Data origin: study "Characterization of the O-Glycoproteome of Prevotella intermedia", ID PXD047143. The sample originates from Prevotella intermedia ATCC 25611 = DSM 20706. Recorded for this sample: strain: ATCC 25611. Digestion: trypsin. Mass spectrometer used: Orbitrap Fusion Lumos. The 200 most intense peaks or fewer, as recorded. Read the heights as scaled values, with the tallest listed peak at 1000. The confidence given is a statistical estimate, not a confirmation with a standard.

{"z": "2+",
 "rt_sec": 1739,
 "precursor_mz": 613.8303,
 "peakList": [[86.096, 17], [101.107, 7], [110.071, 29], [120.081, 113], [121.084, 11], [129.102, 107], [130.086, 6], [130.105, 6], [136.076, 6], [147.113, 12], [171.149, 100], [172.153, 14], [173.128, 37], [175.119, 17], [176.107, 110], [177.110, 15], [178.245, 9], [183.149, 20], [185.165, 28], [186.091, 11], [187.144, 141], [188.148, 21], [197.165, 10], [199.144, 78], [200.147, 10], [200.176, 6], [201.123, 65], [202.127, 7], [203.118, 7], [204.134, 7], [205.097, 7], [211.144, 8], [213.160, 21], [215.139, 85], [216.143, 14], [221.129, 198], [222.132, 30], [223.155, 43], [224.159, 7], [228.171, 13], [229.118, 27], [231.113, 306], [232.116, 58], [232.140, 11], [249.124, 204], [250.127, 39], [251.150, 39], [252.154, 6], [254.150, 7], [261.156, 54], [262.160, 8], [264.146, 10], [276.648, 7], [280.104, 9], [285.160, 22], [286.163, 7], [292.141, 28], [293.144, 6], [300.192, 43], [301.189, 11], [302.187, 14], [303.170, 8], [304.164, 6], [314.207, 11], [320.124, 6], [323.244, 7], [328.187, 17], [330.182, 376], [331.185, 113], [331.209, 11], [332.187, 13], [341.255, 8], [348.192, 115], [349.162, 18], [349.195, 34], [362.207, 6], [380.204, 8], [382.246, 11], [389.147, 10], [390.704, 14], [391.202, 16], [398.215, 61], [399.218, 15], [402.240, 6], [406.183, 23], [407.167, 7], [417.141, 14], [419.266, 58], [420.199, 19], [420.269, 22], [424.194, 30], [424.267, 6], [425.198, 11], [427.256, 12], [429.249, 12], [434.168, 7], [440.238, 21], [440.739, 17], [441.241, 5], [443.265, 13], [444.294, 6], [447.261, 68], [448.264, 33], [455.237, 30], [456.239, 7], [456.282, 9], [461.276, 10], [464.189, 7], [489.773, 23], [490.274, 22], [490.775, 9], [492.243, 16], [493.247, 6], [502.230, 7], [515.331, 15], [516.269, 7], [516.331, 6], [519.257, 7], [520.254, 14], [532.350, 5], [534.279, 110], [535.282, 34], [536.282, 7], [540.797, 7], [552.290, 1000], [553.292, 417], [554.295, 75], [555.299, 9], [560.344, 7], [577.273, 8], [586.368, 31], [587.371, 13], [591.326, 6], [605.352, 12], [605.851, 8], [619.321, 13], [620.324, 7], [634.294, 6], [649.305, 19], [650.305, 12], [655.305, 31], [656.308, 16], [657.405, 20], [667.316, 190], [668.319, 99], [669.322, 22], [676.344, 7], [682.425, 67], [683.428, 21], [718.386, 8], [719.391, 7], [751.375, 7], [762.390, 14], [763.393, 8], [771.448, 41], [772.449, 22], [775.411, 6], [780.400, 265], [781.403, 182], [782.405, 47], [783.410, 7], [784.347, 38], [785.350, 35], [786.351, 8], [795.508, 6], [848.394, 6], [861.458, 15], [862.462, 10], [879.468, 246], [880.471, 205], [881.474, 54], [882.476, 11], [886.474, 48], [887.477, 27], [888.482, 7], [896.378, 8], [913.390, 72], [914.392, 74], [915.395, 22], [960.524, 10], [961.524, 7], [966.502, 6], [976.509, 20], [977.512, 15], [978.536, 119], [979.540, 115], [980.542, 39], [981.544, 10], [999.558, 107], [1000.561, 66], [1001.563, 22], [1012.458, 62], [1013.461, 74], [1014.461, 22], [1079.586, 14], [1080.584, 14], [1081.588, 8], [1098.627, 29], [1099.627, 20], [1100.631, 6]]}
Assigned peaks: 147.113 [y1], 204.134 [y2], 261.156 [y3], 398.215 [y4], 455.237 [y5], 552.290 [y6], 276.648 [y6^2], 667.316 [y7], 780.400 [y8], 390.704 [y8^2], 879.468 [y9], 440.238 [y9^2], 978.536 [y10], 489.773 [y10^2], 1079.586 [y11], 249.124 [b2], 348.192 [b3], 447.261 [b4], 560.344 [b5], 966.502 [b9], 129.102 [y1-18], 130.086 [y1-17], 380.204 [y4-18], 649.305 [y7-18], 762.390 [y8-18], 861.458 [y9-18], 960.524 [y10-18], 231.113 [b2-18], 330.182 [b3-18], 429.249 [b4-18], 221.129 [a2], 419.266 [a4], 532.350 [a5], 171.149 [int(VV-28)], 173.128 [int(TV-28)], 185.165 [int(VI-28)], 199.144 [int(VV)], 201.123 [int(TV)], 213.160 [int(VI)], 229.118 [int(ID)], 292.141 [int(PGH)], 300.192 [int(TVV)], 328.187 [int(VID)], 349.162 [int(PGHG)], 406.183 [int(PGHGG)], 407.167 [int(DPGH)], 427.256 [int(VVID)], 86.096 [Imm-L/I], 101.107 [Imm-K], 110.071 [Imm-H], 120.081 [Imm-F], 121.084 [Imm-F iso1], 130.105 [y1-18 iso1], 172.153 [int(VV-28) iso1], 200.147 [int(VV) iso1], 202.127 [int(TV) iso1], 222.132 [a2 iso1], 232.116 [b2-18 iso1], 250.127 [b2 iso1], 262.160 [y3 iso1], 293.144 [int(PGH) iso1], 331.185 [b3-18 iso1], 332.187 [b3-18 iso2], 349.195 [b3 iso1], 399.218 [y4 iso1], 420.269 [a4 iso1], 440.739 [y9^2 iso1], 441.241 [y9^2 iso2], 448.264 [b4 iso1], 456.239 [y5 iso1], 490.274 [y10^2 iso1], 490.775 [y10^2 iso2], 553.292 [y6 iso1], 554.295 [y6 iso2], 555.299 [y6 iso3], 650.305 [y7-18 iso1], 668.319 [y7 iso1], 669.322 [y7 iso2], 763.393 [y8-18 iso1], 781.403 [y8 iso1], 782.405 [y8 iso2], 783.410 [y8 iso3], 862.462 [y9-18 iso1], 880.471 [y9 iso1], 881.474 [y9 iso2], 882.476 [y9 iso3], 961.524 [y10-18 iso1], 979.540 [y10 iso1], 980.542 [y10 iso2], 981.544 [y10 iso3], 1080.584 [y11 iso1], 1081.588 [y11 iso2]
Call: FTVVIDPGHGGK (99%)
PTMs: none; Calculated mass: 1225.6455 Da; Error: +0.4 ppm; Bond coverage: 11 of 11; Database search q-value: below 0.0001; Stretches of unproven order: none
Likely co-fragmented peptide: KVLDNAAAIVGR (2+), giving 175.119 [y1], 228.171 [b2], 232.140 [y2], 331.209 [y3], 341.255 [b3], 444.294 [y4], 456.282 [b4], 515.331 [y5], 586.368 [y6], 657.405 [y7], 771.448 [y8], 886.474 [y9], 999.558 [y10], 1098.627 [y11]